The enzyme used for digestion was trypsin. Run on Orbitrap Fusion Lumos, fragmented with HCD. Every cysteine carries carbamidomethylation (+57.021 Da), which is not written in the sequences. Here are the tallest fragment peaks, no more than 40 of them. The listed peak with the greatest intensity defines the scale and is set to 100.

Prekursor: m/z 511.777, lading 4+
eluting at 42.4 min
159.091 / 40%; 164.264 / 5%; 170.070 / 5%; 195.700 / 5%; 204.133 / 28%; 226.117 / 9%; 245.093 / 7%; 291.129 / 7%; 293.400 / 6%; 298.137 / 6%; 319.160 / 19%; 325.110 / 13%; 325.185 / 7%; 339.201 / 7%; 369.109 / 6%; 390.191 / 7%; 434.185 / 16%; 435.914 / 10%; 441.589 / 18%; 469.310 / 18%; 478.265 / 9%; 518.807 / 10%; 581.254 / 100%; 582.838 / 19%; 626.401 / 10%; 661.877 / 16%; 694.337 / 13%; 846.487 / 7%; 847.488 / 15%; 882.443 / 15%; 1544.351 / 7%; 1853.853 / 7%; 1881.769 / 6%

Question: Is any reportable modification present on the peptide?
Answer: No, nothing to report.

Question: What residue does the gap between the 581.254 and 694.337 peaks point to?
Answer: The spacing of 113.083 matches leucine or isoleucine (L/I), whose residue mass is 113.084.

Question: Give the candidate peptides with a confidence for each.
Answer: KINIKPQVDQWIFDDGK (secure, 99%)

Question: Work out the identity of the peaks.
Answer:
mz,ion
204.133,y2
319.160,y3
434.185,y4
581.254,y5
291.129,y5^2
694.337,y6
469.310,b4
518.807,b9^2
582.838,b10^2
339.201,b3-17
226.117,internal-PQ
325.185,internal-PQV
159.091,immonium W

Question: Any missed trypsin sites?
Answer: 1 skipped, after K1.

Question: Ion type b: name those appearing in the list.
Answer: b4, b9 and b10.